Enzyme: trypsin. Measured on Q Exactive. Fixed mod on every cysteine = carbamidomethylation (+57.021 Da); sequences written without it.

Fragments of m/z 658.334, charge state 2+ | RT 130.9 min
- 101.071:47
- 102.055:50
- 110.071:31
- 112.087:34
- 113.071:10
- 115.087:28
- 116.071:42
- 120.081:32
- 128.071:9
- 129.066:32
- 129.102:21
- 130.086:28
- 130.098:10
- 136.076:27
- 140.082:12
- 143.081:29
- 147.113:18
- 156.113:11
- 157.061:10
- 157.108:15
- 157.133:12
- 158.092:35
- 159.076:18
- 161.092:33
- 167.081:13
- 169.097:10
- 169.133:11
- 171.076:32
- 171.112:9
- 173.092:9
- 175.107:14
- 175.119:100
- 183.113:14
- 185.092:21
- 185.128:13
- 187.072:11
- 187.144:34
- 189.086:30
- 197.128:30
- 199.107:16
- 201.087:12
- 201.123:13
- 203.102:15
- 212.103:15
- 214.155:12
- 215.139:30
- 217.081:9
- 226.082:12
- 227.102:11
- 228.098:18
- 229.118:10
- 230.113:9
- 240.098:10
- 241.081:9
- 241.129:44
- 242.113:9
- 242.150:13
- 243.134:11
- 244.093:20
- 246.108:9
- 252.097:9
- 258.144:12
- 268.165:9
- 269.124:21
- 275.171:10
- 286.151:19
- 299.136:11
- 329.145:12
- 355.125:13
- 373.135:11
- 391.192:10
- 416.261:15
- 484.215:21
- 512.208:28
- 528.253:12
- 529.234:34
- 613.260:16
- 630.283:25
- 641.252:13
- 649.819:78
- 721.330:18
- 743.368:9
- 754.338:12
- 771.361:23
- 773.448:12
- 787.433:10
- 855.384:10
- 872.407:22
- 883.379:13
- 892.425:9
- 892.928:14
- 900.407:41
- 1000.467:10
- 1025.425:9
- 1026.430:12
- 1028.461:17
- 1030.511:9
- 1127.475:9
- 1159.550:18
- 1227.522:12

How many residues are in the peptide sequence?
10 residues long.

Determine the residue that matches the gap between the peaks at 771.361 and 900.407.
That is a gap of 129.046, so it matches glutamate (E) (residue mass 129.043).

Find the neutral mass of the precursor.
It comes to 1314.653 Da, via (m/z − 1.00728) × 2.

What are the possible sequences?
RENEELEQIR [0.99]

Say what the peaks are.
175.119 [y1+]; 649.819 [parent-NH3++]; 102.055 [imm E]; 101.071 [imm Q]; 900.407 [b7+]; 158.092 [y1-NH3+]; 112.087 [imm R-NH3]; 529.234 [b4+]; 512.208 [b4-NH3+]; 771.361 [b6+]; 872.407 [a7+]; 269.124 [b2-NH3+]; 286.151 [b2+]; 1159.550 [y9+]; 1028.461 [b8+]; 157.108 [y1-H2O+]; 416.261 [y3+]; 641.252 [b5-NH3+]; 355.125 [int ENE-H2O]; 883.379 [b7-NH3+]; 754.338 [b6-NH3+]; 373.135 [int ENE]; 787.433 [y6+]; 1000.467 [a8+]; 743.368 [a6+]; 1030.511 [y8+]

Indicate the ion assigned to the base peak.
The ion y1+ accounts for m/z 175.119: the last residue (R), charge 1+.

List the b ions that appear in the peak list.
b2, b4, b6, b7 and b8.